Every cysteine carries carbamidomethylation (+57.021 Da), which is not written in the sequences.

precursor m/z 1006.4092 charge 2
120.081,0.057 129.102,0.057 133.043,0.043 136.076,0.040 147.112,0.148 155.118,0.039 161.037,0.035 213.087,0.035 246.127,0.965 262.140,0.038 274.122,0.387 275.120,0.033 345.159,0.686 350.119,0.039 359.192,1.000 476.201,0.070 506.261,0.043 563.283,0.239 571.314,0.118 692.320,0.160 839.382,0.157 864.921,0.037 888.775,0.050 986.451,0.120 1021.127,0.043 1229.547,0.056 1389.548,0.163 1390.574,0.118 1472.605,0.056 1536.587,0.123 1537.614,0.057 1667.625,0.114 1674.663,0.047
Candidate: CIAMM(ox)CNEFFEGFPDK (very high)
Mods: oxidation on M5
Monoisotopic mass: 2010.7984 Da
Bond coverage: 12 of 15
Protein: Protein S100-A4 (S100A4, P26447)
Protein's organism: Homo sapiens
Measured neutral mass: 2010.804 Da
Stretches of unproven order: C1-I2, M5-C6, N7-E8
Peaks accounted for:
120.081 → Imm-F
129.102 → y1-H2O
133.043 → a1
147.112 → y1
213.087 → internal PD
246.127 → a2
262.140 → y2
274.122 → b2
345.159 → b3
350.119 → internal AMM(ox)
359.192 → y3
476.201 → b4
506.261 → y4
563.283 → y5
692.320 → y6
839.382 → y7
986.451 → y8
1229.547 → y10
1472.605 → y12-CH4SO

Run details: Sample species: Homo sapiens. Sample conditions: material: colorectal tissue, microdissected cells (FFPE); clinical group: cancer. Fragmented using HCD.